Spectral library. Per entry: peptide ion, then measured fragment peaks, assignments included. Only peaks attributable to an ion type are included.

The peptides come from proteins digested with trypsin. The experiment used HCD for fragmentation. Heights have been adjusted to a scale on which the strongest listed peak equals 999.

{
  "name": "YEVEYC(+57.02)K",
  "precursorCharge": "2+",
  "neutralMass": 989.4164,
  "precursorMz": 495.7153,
  "peaks": [
  {"mz": 72.082, "intensity": 638, "annotation": "Imm-V"},
  {"mz": 84.045, "intensity": 99, "annotation": "Imm-E-H2O"},
  {"mz": 84.082, "intensity": 176, "annotation": "Imm-K-NH3"},
  {"mz": 102.056, "intensity": 99, "annotation": "Imm-E"},
  {"mz": 129.103, "intensity": 179, "annotation": "y1-H2O"},
  {"mz": 130.087, "intensity": 101, "annotation": "y1-NH3"},
  {"mz": 133.043, "intensity": 68, "annotation": "Imm-C(cam)"},
  {"mz": 136.076, "intensity": 999, "annotation": "Imm-Y"},
  {"mz": 147.113, "intensity": 140, "annotation": "y1"},
  {"mz": 201.124, "intensity": 49, "annotation": "int EV-CO"},
  {"mz": 229.118, "intensity": 57, "annotation": "int EV"},
  {"mz": 265.119, "intensity": 309, "annotation": "a2"},
  {"mz": 293.113, "intensity": 156, "annotation": "b2"},
  {"mz": 307.144, "intensity": 194, "annotation": "y2"},
  {"mz": 324.101, "intensity": 40, "annotation": "int YC(+57.02)"},
  {"mz": 392.182, "intensity": 32, "annotation": "b3"},
  {"mz": 470.207, "intensity": 136, "annotation": "y3"},
  {"mz": 581.236, "intensity": 31, "annotation": "y4-H2O"},
  {"mz": 599.249, "intensity": 65, "annotation": "y4"},
  {"mz": 698.319, "intensity": 139, "annotation": "y5"},
  {"mz": 827.359, "intensity": 56, "annotation": "y6"}
]
}
Certainty: 0.99

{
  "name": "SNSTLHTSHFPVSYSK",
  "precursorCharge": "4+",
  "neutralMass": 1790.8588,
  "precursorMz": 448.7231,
  "peaks": [
  {"mz": 129.103, "intensity": 307, "annotation": "y1-H2O"},
  {"mz": 130.087, "intensity": 164, "annotation": "y1-NH3"},
  {"mz": 136.076, "intensity": 303, "annotation": "Imm-Y"},
  {"mz": 147.113, "intensity": 291, "annotation": "y1"},
  {"mz": 185.056, "intensity": 122, "annotation": "b2-NH3"},
  {"mz": 202.083, "intensity": 187, "annotation": "b2"},
  {"mz": 216.135, "intensity": 115, "annotation": "y2-H2O"},
  {"mz": 234.145, "intensity": 427, "annotation": "y2"},
  {"mz": 266.150, "intensity": 149, "annotation": "int PVS-H2O"},
  {"mz": 284.162, "intensity": 228, "annotation": "int PVS"},
  {"mz": 340.685, "intensity": 360, "annotation": "y6 2+"},
  {"mz": 397.209, "intensity": 168, "annotation": "y3"},
  {"mz": 466.230, "intensity": 77, "annotation": "y4-H2O"},
  {"mz": 484.241, "intensity": 643, "annotation": "y4"},
  {"mz": 583.310, "intensity": 269, "annotation": "y5"},
  {"mz": 662.351, "intensity": 78, "annotation": "y6-H2O"},
  {"mz": 680.363, "intensity": 999, "annotation": "y6"},
  {"mz": 724.332, "intensity": 76, "annotation": "b7-NH3"},
  {"mz": 827.436, "intensity": 85, "annotation": "y7"}
]
}
Certainty: 0.99

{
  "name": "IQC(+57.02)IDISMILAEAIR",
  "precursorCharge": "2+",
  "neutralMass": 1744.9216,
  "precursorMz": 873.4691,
  "peaks": [
  {"mz": 133.043, "intensity": 109, "annotation": "Imm-C(cam)"},
  {"mz": 175.120, "intensity": 286, "annotation": "y1"},
  {"mz": 201.123, "intensity": 90, "annotation": "int IS"},
  {"mz": 225.124, "intensity": 95, "annotation": "b2-NH3"},
  {"mz": 227.176, "intensity": 82, "annotation": "int IL"},
  {"mz": 242.150, "intensity": 547, "annotation": "b2"},
  {"mz": 246.127, "intensity": 225, "annotation": "int C(+57.02)I-CO"},
  {"mz": 274.121, "intensity": 156, "annotation": "int C(+57.02)I"},
  {"mz": 359.238, "intensity": 154, "annotation": "y3"},
  {"mz": 389.149, "intensity": 214, "annotation": "int C(+57.02)ID"},
  {"mz": 402.180, "intensity": 532, "annotation": "b3"},
  {"mz": 488.279, "intensity": 90, "annotation": "y4"},
  {"mz": 517.206, "intensity": 164, "annotation": "int QC(+57.02)ID"},
  {"mz": 559.322, "intensity": 130, "annotation": "y5"},
  {"mz": 672.404, "intensity": 258, "annotation": "y6"},
  {"mz": 785.492, "intensity": 228, "annotation": "y7"},
  {"mz": 807.928, "intensity": 97, "annotation": "y14-H2O 2+"},
  {"mz": 916.534, "intensity": 319, "annotation": "y8"},
  {"mz": 1003.563, "intensity": 999, "annotation": "y9"},
  {"mz": 1116.646, "intensity": 226, "annotation": "y10"},
  {"mz": 1231.674, "intensity": 653, "annotation": "y11"},
  {"mz": 1344.756, "intensity": 251, "annotation": "y12"},
  {"mz": 1504.785, "intensity": 756, "annotation": "y13"}
]
}
Certainty: 0.99

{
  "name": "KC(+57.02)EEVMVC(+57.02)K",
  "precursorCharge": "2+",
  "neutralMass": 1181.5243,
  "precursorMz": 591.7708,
  "peaks": [
  {"mz": 84.082, "intensity": 999, "annotation": "Imm-K-NH3"},
  {"mz": 101.108, "intensity": 114, "annotation": "a1"},
  {"mz": 104.053, "intensity": 71, "annotation": "Imm-M"},
  {"mz": 129.103, "intensity": 743, "annotation": "y1-H2O"},
  {"mz": 130.086, "intensity": 150, "annotation": "y1-NH3"},
  {"mz": 133.043, "intensity": 247, "annotation": "Imm-C(cam)"},
  {"mz": 147.113, "intensity": 254, "annotation": "y1"},
  {"mz": 260.106, "intensity": 49, "annotation": "int VC(+57.02)"},
  {"mz": 271.123, "intensity": 56, "annotation": "b2-H2O"},
  {"mz": 272.107, "intensity": 95, "annotation": "b2-NH3"},
  {"mz": 289.134, "intensity": 152, "annotation": "b2"},
  {"mz": 290.080, "intensity": 56, "annotation": "int C(+57.02)E"},
  {"mz": 290.116, "intensity": 47, "annotation": "y2-NH3"},
  {"mz": 307.144, "intensity": 609, "annotation": "y2"},
  {"mz": 358.161, "intensity": 41, "annotation": "int EEV"},
  {"mz": 360.157, "intensity": 29, "annotation": "int EVM"},
  {"mz": 406.212, "intensity": 153, "annotation": "y3"},
  {"mz": 419.125, "intensity": 115, "annotation": "int C(+57.02)EE"},
  {"mz": 518.193, "intensity": 101, "annotation": "int C(+57.02)EEV"},
  {"mz": 537.255, "intensity": 124, "annotation": "y4"},
  {"mz": 547.215, "intensity": 25, "annotation": "b4"},
  {"mz": 583.256, "intensity": 54, "annotation": "parent-NH3 2+"},
  {"mz": 636.321, "intensity": 58, "annotation": "y5"},
  {"mz": 646.286, "intensity": 111, "annotation": "b5"},
  {"mz": 760.302, "intensity": 29, "annotation": "b6-NH3"},
  {"mz": 765.360, "intensity": 60, "annotation": "y6"},
  {"mz": 777.327, "intensity": 146, "annotation": "b6"},
  {"mz": 876.392, "intensity": 116, "annotation": "b7"},
  {"mz": 894.410, "intensity": 110, "annotation": "y7"},
  {"mz": 1054.436, "intensity": 183, "annotation": "y8"}
]
}
Certainty: 0.99